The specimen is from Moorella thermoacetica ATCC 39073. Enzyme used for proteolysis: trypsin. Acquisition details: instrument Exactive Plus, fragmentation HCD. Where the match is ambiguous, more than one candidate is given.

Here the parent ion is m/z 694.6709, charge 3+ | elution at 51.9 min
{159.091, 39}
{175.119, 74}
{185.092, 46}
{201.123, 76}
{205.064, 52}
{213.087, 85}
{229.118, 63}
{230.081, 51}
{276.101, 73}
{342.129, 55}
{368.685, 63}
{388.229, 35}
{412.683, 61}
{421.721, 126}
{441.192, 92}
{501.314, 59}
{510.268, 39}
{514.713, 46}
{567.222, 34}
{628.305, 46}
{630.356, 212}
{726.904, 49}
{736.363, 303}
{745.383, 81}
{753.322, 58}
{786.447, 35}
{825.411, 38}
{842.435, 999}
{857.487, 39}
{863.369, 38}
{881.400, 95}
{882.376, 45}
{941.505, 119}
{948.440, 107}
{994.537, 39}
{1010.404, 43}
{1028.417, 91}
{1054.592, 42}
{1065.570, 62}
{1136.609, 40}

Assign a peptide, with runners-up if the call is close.
YM(ox)QQSVAGM(ox)IVPDEIVNR (99%)

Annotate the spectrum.
y1 = 175.119 | PD-CO internal = 185.092 | GM(ox) internal = 205.064 | PD internal = 213.087 | M(ox)Q internal = 276.101 | PDE internal = 342.129 | y3 = 388.229 | y7²⁺ = 421.721 | y4 = 501.314 | b4 = 567.222 | y5 = 630.356 | y6 = 745.383 | b6 = 753.322 | y7-NH3 = 825.411 | y7 = 842.435 | b8-H2O = 863.369 | y8 = 941.505 | b9-H2O = 1010.404 | b9 = 1028.417 | y9 = 1054.592